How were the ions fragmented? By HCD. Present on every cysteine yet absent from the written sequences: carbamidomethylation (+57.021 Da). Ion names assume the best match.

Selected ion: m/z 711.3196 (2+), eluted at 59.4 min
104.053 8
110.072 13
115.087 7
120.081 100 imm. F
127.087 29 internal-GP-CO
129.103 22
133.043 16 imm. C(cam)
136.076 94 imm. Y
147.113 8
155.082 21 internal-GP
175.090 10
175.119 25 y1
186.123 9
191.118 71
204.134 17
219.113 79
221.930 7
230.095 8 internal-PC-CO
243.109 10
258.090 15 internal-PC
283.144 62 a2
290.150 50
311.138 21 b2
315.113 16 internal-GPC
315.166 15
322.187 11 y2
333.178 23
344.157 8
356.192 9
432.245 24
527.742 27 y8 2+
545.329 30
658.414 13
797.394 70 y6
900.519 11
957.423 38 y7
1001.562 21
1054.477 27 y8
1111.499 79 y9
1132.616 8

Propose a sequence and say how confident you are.
YFGPCSPYQFR [99%]

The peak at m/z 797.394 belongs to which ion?
m/z 797.394 is assigned as y6, that is, the last 6 residues (SPYQFR), charge 1+.